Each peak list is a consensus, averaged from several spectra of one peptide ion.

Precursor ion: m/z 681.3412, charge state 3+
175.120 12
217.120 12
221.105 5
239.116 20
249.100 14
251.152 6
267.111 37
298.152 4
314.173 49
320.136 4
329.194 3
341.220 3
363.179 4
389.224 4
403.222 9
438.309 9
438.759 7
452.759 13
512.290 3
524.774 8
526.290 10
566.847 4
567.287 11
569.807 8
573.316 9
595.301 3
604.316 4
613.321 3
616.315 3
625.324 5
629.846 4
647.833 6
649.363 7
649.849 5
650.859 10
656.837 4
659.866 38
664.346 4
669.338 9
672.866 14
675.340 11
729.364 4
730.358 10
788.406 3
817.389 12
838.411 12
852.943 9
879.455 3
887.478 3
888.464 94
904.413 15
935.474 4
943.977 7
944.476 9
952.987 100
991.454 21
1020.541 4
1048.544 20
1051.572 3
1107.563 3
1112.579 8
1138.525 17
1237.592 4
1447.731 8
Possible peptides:
1) HEATRPLVFSSSYYQTR, 99%
Mods: none | Theoretical neutral mass: 2041.0017 Da
Ions assigned: 175.12 (y1) | 239.12 (a2) | 249.10 (b2-H2O) | 267.11 (b2) | 298.15 (b5++) | 320.14 (b3-H2O) | 329.19 (internal ATR) | 403.22 (b7++) | 452.76 (b8++) | 526.29 (b9++) | 567.29 (y4) | 569.81 (b10++) | 595.30 (b5) | 604.32 (b11-H2O++) | 613.32 (b11++) | 647.83 (b12-H2O++) | 656.84 (b12++) | 675.34 (precursor-H2O+++) | 729.36 (b13-H2O++) | 730.36 (y5) | 788.41 (b7-NH3) | 817.39 (y6) | 852.94 (y14++) | 879.46 (y15-H2O++) | 887.48 (b8-NH3) | 888.46 (y15++) | 904.41 (y7) | 943.98 (y16-H2O++) | 944.48 (y16-NH3++) | 952.99 (y16++) | 991.45 (y8) | 1051.57 (b9) | 1138.53 (y9) | 1237.59 (y10) | 1447.73 (y12)

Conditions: Organism(s): Escherichia coli. Precursors were fragmented using HCD.